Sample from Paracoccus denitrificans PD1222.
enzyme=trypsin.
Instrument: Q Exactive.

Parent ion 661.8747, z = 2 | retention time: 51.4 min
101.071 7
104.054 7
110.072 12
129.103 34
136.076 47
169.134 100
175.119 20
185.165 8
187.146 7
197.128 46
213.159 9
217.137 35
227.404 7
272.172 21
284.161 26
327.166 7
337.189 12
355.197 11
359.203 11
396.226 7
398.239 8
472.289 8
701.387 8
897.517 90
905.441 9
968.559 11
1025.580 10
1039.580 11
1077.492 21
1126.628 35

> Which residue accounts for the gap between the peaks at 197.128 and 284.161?
Gap 87.033: serine (S), residue mass 87.032.

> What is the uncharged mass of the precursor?
1321.735 Da, the result of (m/z minus 1.00728) times 2.

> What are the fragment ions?
175.119: y(1) +R, 701.387: y(6), 897.517: y(8) +PV, 968.559: y(9) +A, 1039.580: y(10) +A, 1126.628: y(11) +S, 197.128: b(2) +PV, 284.161: b(3) +S, 355.197: b(4) +A, 337.189: b(4)-H2O, 169.134: a(2), 327.166: int(SAAP)

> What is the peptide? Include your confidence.
PVSAAPVVAENLR
Match confidence: 0.99
Close rivals: none close

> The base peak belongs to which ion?
m/z 169.134, ion a(2), the first 2 residues (PV), charge 1+, minus CO.